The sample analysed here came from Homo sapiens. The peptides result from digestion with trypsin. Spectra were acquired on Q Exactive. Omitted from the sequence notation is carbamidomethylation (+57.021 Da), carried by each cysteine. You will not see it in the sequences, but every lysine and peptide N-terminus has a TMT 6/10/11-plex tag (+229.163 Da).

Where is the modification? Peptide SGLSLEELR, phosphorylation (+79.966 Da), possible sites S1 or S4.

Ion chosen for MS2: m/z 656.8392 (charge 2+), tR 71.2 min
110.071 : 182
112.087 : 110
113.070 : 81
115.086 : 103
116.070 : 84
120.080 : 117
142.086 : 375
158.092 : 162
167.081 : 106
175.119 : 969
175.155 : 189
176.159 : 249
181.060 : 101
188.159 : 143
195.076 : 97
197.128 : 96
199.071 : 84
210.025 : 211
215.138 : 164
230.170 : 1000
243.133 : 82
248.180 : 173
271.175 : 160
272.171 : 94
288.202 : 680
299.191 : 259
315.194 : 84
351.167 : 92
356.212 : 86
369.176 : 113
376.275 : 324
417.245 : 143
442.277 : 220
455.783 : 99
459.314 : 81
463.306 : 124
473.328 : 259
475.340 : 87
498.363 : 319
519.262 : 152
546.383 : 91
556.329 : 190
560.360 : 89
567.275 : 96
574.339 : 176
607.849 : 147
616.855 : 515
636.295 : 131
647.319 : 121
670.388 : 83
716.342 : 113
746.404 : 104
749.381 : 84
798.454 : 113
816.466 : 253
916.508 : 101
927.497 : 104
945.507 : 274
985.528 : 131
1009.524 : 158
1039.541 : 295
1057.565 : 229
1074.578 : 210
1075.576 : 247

The modification lies on S1, hence S[Phospho]GLSLEELR. b3 at 567.275, y6 at 746.404 and y8 at 916.508 will fit S1 but will not fit S4.

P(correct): 99%
Peak labels:
- 112.087: imm. R-NH3
- 158.092: y1-NH3
- 175.119: y1
- 230.170: whole tag
- 271.175: y2-NH3
- 288.202: y2
- 356.212: b2-H3PO4
- 369.176: a1
- 417.245: y3
- 556.329: b4-H3PO4
- 567.275: b3
- 607.849: p-H3PO4²⁺
- 636.295: b4-H2O
- 746.404: y6
- 749.381: b5-H2O
- 798.454: b6-H3PO4
- 916.508: y8
- 927.497: b7-H3PO4